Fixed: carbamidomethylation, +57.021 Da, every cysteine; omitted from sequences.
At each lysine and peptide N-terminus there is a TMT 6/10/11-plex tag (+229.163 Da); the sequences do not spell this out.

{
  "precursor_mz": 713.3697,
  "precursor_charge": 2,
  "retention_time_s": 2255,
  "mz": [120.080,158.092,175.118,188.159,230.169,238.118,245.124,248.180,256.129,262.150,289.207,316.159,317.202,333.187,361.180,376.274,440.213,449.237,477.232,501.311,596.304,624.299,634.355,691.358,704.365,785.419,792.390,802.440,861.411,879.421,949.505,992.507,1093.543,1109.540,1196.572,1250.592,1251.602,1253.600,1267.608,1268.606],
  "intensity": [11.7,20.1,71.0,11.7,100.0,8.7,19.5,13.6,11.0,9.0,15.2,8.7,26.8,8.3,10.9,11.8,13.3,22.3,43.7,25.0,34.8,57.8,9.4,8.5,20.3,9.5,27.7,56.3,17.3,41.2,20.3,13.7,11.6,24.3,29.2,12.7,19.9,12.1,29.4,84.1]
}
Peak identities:
120.080  imm. F
158.092  y1-NH3
175.118  y1
230.169  cleaved tag
238.118  internal-PAS-H2O
245.124  y2-NH3
256.129  internal-PAS
262.150  y2
289.207  a1
316.159  y3-NH3
317.202  b1
333.187  y3
449.237  a2
477.232  b2
596.304  a3
624.299  b3
634.355  y6
704.365  p-H2O^2
785.419  y8-NH3
792.390  b5
802.440  y8
861.411  b6-H2O
879.421  b6
949.505  y9
992.507  b7
1093.543  b8
1109.540  y10
Possible sequences:
#1 SCFPASLTASR	firm
Chemical formula: C58[13C]4H101N16[15N]O19S | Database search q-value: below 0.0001 | Protein match: 7SK snRNA methylphosphate capping enzyme (MEPCE, Q7L2J0) | Neutral mass: 1424.725 Da | Order not shown by the fragments: P4-A5

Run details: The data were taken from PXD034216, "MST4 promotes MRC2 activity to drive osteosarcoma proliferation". This one is from Homo sapiens. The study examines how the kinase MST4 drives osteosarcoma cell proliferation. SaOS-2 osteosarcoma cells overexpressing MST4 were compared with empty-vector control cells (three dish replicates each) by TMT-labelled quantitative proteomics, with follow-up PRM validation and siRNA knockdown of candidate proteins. Protein cleavage by trypsin. Instrument: Orbitrap Fusion; fragmentation: HCD.